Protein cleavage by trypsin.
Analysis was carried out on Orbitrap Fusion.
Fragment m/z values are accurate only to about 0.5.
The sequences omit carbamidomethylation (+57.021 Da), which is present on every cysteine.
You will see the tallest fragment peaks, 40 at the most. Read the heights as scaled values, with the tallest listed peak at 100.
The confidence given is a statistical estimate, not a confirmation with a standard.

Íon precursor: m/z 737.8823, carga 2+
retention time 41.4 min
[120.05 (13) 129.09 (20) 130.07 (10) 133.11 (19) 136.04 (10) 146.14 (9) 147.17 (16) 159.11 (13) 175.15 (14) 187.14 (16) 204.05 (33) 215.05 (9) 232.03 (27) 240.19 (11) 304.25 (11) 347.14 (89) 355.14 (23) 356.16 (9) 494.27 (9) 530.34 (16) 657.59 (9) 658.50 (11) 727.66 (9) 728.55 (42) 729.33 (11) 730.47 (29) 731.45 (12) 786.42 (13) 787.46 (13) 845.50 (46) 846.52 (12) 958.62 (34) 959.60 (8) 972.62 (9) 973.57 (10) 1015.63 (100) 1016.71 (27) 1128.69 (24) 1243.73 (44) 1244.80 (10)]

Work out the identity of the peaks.
175.15 (y1 +R), 304.25 (y2 +E), 530.34 (y4 +LI), 730.47 (y6 +TV), 845.50 (y7 +D), 958.62 (y8 +L), 1015.63 (y9 +G), 1128.69 (y10 +L), 1243.73 (y11 +D), 232.03 (b2 +CA), 347.14 (b3 +D), 215.05 (b2-NH3), 133.11 (a1), 204.05 (a2), 728.55 (precursor-H2O^2), 731.45 (y6+i), 846.52 (y7+i), 959.60 (y8+i), 1016.71 (y9+i), 1244.80 (y11+i)

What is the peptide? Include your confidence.
CADLGLDTVLIER
Est. probability: 99%